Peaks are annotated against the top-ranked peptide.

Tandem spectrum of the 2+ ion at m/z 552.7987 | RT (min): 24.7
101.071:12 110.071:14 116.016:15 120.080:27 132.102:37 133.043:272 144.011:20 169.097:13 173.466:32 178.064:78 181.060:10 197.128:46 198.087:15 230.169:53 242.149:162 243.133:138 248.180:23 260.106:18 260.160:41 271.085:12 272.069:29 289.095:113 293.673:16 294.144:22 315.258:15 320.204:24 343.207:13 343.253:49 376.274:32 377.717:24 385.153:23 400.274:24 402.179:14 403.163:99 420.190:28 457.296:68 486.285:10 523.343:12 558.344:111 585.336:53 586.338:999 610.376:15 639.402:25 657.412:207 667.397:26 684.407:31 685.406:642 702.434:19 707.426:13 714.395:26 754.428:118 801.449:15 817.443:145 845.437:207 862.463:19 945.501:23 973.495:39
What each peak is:
* 132.102 = y(1)
* 260.160 = y(2)
* 420.190 = y(3)
* 343.253 = b(1)
* 400.274 = b(2)
* 457.296 = b(3)
* 586.338 = b(4)
* 685.406 = b(5)
* 845.437 = b(6)
* 973.495 = b(7)
* 242.149 = y(2)-H2O
* 243.133 = y(2)-NH3
* 402.179 = y(3)-H2O
* 403.163 = y(3)-NH3
* 667.397 = b(5)-H2O
* 315.258 = a(1)
* 558.344 = a(4)
* 657.412 = a(5)
* 817.443 = a(6)
* 945.501 = a(7)
* 260.106 = int. VC(+57.02)
* 289.095 = int. C(+57.02)Q
* 101.071 = Imm-Q
* 133.043 = Imm-C(cam)
* 230.169 = tag ion
Proposed peptide: (+229.16)-LGGEVC(+57.02)QL
Estimated probability: 0.99
Theoretical neutral mass: 1103.5848 Da
Bonds covered: 7 of 7
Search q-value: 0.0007
Organism: Chaetomium thermophilum
Neutral mass: 1103.583 Da

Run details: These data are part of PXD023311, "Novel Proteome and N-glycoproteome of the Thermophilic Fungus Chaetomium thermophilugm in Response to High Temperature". The sample was obtained from Thermochaetoides thermophila. The sample: strain: CGMCC 3.17990; material: mycelium; medium: CCM medium; time: 3 days growth; temperature: 30, 50 and 55 °C mixed in one TMT set; fraction: 11. Digestion was done with trypsin. Data were collected with HCD fragmentation on Q Exactive Plus.